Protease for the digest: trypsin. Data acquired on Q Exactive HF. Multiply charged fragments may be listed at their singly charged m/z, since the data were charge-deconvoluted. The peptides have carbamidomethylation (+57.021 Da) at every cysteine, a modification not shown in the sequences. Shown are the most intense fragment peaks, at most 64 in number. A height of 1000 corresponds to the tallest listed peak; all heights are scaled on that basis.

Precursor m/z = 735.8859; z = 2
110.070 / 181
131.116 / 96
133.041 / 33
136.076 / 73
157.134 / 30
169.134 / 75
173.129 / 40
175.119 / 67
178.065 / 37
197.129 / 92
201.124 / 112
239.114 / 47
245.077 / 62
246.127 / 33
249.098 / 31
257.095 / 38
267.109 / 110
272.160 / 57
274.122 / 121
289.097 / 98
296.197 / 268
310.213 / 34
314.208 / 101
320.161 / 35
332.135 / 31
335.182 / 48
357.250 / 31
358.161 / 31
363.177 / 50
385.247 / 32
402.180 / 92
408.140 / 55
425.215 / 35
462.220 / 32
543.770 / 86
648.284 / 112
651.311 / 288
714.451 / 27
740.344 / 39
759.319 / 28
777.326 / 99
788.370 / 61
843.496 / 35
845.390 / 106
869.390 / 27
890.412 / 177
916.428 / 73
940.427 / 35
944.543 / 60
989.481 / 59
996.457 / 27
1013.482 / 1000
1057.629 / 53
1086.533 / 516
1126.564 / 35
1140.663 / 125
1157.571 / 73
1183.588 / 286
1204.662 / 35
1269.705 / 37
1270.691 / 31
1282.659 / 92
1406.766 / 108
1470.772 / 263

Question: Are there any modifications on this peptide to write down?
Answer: Negative.

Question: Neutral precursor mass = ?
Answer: That works out to 1469.757 Da: (m/z − 1.00728) × 2.

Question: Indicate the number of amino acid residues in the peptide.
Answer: Peptide length = 14 residues.

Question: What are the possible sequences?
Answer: LSLAPVIEGEDEAK - high

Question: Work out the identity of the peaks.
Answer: a2 = 173.129, b2 = 201.124, internal SLA = 272.160, b3-H2O = 296.197, internal PVI = 310.213, b3 = 314.208, a4 = 357.250, b4 = 385.247, y4 = 462.220, y10++ = 543.770, y6 = 648.284, y7-H2O = 759.319, y7 = 777.326, y8 = 890.412, y9 = 989.481, y10 = 1086.533, y11 = 1157.571, p = 1470.772